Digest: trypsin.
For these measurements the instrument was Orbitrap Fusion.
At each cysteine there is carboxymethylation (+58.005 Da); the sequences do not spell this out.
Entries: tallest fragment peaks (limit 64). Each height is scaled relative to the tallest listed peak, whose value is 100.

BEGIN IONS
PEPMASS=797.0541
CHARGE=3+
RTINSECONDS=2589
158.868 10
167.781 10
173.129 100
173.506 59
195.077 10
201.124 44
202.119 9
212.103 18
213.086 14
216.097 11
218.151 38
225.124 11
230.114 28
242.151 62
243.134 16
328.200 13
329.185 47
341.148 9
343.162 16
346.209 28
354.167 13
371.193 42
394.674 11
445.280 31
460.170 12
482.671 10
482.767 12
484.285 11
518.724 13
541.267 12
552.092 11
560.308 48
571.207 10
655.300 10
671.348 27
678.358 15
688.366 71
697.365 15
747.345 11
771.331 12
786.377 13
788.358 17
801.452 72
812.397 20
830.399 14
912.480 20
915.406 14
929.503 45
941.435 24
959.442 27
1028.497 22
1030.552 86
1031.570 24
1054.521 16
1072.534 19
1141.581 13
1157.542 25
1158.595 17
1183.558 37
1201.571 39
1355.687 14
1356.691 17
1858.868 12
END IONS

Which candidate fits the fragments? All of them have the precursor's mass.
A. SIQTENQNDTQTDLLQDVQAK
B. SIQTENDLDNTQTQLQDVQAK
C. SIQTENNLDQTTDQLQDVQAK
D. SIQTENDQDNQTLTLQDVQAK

SIQTENDLDNTQTQLQDVQAK, labeled B. Matched fragment ions of the b and y series: 9 for A, 11 for B, 9 for C and 8 for D.

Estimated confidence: 0.99
Fragment ions: 218.151 [y2]; 346.209 [y3]; 445.280 [y4]; 560.308 [y5]; 688.366 [y6]; 801.452 [y7]; 929.503 [y8]; 1030.552 [y9]; 1158.595 [y10]; 201.124 [b2]; 329.185 [b3]; 328.200 [y3-H2O]; 671.348 [y6-NH3]; 912.480 [y8-NH3]; 1141.581 [y10-NH3]; 1355.687 [y12-H2O]; 1356.691 [y12-NH3]; 678.358 [y12-H2O²⁺]; 541.267 [b5-H2O]; 655.300 [b6-H2O]; 771.331 [b7-NH3]; 173.129 [a2]; 202.119 [int. QT-CO]; 212.103 [int. QT-H2O]; 216.097 [int. NT]; 230.114 [int. QT]; 242.151 [int. IQ]; 343.162 [int. NDL]; 460.170 [int. TEND]